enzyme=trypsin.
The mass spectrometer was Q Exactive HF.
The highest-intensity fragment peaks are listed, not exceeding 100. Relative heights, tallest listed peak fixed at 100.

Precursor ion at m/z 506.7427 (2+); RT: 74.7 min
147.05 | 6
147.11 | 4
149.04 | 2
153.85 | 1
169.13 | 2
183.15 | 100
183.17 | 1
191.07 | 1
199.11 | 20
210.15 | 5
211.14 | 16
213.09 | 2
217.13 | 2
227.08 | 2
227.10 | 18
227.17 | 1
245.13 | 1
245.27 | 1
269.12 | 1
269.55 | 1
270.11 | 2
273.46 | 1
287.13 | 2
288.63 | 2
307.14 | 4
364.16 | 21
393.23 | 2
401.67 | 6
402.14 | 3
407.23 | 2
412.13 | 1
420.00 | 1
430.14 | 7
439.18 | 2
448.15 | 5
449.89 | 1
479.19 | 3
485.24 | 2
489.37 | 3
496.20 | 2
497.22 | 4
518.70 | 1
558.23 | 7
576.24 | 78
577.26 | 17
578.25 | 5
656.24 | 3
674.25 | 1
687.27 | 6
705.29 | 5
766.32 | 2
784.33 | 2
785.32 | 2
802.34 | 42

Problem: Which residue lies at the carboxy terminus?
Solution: Lysine, K.

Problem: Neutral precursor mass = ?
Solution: (m/z − 1.00728) × 2 = 1011.471 Da.

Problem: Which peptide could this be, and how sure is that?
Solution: PIPEPDGC(cam)K, high, 99%

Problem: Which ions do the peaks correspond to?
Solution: 147.11 = y1, 307.14 = y2, 364.16 = y3, 479.19 = y4, 576.24 = y5, 288.63 = y5^2, 705.29 = y6, 802.34 = y7, 401.67 = y7^2, 211.14 = b2, 558.23 = y5-H2O, 687.27 = y6-H2O, 784.33 = y7-H2O, 785.32 = y7-NH3, 183.15 = a2, 199.11 = int(PE-CO), 213.09 = int(PD), 227.10 = int(PE), 430.14 = int(PDGC(cam)), 439.18 = int(PEPD), 656.24 = int(PEPDGC(cam))

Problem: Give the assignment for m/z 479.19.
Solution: At m/z 479.19 the ion is y4, which denotes the last 4 residues (DGCK), charge 1+.

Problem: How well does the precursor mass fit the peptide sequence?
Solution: Theoretical m/z 506.7420; mass error +1.3 ppm.

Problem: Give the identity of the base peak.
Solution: That peak, m/z 183.15, is a2: the first 2 residues (PI), charge 1+, minus CO.